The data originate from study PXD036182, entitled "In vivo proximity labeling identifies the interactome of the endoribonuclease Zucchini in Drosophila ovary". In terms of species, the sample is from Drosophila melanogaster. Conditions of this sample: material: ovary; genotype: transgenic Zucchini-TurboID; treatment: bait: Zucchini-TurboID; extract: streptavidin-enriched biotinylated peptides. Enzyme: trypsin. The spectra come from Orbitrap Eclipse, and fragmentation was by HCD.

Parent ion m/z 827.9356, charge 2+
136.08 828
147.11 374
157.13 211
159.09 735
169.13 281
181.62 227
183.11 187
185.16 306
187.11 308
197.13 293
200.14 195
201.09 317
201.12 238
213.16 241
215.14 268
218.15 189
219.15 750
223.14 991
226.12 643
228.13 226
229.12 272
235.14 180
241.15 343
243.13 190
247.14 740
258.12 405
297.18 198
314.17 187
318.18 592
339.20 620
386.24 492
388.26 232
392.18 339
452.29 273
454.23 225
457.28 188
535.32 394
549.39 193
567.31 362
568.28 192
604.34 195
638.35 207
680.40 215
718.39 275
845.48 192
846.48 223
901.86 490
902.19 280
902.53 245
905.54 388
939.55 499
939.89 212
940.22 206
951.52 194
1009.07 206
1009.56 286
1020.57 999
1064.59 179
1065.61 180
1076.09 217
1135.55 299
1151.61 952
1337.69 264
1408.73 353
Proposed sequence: FVAWMN(deam)GLSIFQIK - 99%
PTMs: deamidation on N6
Theoretical neutral mass: 1653.8589 Da
Backbone bonds with an ion: 8 of 13
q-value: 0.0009
Peak annotations:
136.08 828 unassigned
147.11 374 y1
157.13 211 unassigned
159.09 735 imm. W
169.13 281 unassigned
181.62 227 unassigned
183.11 187 unassigned
185.16 306 unassigned
187.11 308 unassigned
197.13 293 unassigned
200.14 195 unassigned
201.09 317 unassigned
201.12 238 unassigned
213.16 241 unassigned
215.14 268 unassigned
218.15 189 unassigned
219.15 750 a2
223.14 991 unassigned
226.12 643 unassigned
228.13 226 unassigned
229.12 272 unassigned
235.14 180 unassigned
241.15 343 unassigned
243.13 190 unassigned
247.14 740 b2
258.12 405 unassigned
297.18 198 unassigned
314.17 187 unassigned
318.18 592 b3
339.20 620 unassigned
386.24 492 unassigned
388.26 232 y3
392.18 339 unassigned
452.29 273 unassigned
454.23 225 unassigned
457.28 188 unassigned
535.32 394 y4
549.39 193 unassigned
567.31 362 unassigned
568.28 192 unassigned
604.34 195 unassigned
638.35 207 unassigned
680.40 215 unassigned
718.39 275 unassigned
845.48 192 unassigned
846.48 223 unassigned
901.86 490 unassigned
902.19 280 unassigned
902.53 245 unassigned
905.54 388 y8
939.55 499 unassigned
939.89 212 unassigned
940.22 206 unassigned
951.52 194 unassigned
1009.07 206 unassigned
1009.56 286 unassigned
1020.57 999 y9
1064.59 179 unassigned
1065.61 180 unassigned
1076.09 217 unassigned
1135.55 299 unassigned
1151.61 952 y10
1337.69 264 y11
1408.73 353 y12